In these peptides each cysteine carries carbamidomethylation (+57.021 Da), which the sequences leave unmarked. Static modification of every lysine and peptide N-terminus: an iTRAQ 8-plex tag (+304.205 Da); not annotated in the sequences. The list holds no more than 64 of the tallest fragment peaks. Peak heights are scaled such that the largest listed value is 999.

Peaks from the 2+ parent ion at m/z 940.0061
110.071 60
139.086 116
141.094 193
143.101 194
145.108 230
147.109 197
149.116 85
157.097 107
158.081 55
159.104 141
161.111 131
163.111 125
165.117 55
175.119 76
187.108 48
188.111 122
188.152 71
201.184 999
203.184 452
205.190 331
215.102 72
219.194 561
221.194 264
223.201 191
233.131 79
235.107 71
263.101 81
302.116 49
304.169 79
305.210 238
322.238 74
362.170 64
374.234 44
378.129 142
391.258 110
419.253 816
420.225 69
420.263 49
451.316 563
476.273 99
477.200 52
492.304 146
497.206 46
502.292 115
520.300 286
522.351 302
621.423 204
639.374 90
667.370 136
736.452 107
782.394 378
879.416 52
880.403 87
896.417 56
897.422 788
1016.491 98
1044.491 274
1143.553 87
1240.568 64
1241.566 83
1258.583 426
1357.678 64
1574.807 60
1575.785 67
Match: NTFDDFVDVAK
ID confidence: 0.99
Modified residues: only the fixed ones
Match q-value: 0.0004
Species: Phaeodactylum tricornutum
Observed mass: 1877.998 Da
Assignments:
110.071 60 ?
139.086 116 ?
141.094 193 ?
143.101 194 ?
145.108 230 ?
147.109 197 ?
149.116 85 ?
157.097 107 ?
158.081 55 ?
159.104 141 ?
161.111 131 ?
163.111 125 ?
165.117 55 ?
175.119 76 ?
187.108 48 VD-CO internal
188.111 122 ?
188.152 71 ?
201.184 999 ?
203.184 452 ?
205.190 331 ?
215.102 72 VD internal
219.194 561 ?
221.194 264 ?
223.201 191 ?
233.131 79 ?
235.107 71 FD-CO internal
263.101 81 FD internal
302.116 49 ?
304.169 79 ?
305.210 238 whole tag
322.238 74 ?
362.170 64 DFV internal
374.234 44 ?
378.129 142 FDD internal
391.258 110 a1
419.253 816 b1
420.225 69 ?
420.263 49 ?
451.316 563 y1
476.273 99 ?
477.200 52 ?
492.304 146 a2
497.206 46 ?
502.292 115 b2-H2O
520.300 286 b2
522.351 302 y2
621.423 204 y3
639.374 90 a3
667.370 136 b3
736.452 107 y4
782.394 378 b4
879.416 52 b5-H2O
880.403 87 b5-NH3
896.417 56 ?
897.422 788 b5
1016.491 98 a6
1044.491 274 b6
1143.553 87 b7
1240.568 64 b8-H2O
1241.566 83 b8-NH3
1258.583 426 b8
1357.678 64 ?
1574.807 60 ?
1575.785 67 ?

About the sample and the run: In terms of species, the sample is from Phaeodactylum tricornutum. Experimental condition: material: cells. Digested with trypsin. The data come from LTQ Orbitrap Velos.